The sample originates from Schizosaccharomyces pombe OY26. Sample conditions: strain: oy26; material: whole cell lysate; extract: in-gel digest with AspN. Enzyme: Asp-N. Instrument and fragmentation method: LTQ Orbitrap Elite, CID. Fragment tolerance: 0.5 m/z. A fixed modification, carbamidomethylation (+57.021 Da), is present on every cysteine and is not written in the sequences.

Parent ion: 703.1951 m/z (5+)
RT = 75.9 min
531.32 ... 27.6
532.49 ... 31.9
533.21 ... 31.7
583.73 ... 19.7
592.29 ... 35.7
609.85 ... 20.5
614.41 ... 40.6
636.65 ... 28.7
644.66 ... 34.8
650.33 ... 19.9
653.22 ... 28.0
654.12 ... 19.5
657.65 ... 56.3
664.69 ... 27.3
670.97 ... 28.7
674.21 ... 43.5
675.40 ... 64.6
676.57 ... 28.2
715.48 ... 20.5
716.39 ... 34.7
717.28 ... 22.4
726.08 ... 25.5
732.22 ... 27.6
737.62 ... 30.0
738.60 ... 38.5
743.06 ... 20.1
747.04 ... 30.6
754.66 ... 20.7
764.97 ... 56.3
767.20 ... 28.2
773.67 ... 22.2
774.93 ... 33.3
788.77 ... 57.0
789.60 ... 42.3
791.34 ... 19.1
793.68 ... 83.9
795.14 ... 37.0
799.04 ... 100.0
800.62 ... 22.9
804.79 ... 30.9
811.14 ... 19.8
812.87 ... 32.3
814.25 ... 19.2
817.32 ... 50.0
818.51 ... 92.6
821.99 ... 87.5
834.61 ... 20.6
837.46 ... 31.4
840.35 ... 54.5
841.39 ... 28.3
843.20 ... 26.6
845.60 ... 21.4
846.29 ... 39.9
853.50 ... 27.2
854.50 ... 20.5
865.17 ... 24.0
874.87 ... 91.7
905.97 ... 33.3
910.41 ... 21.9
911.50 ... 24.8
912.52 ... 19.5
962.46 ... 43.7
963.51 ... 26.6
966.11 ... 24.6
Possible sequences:
- DILN[+0.9840]ATSKSKHSEAVVEILKSAKVPLKNKEFS 30%
- DILNATSKSKHSEAVVEILKSAKVPLKNKEFS with an M+1 precursor 25%
- DILNATSKSKHSEAVVEILKSAKVPLKN[+0.9840]KEFS 5%
- other 40%
Fragment ions (best match): [(716.39, "b7"), (905.97, "b17^2"), (962.46, "y8 or b18^2")]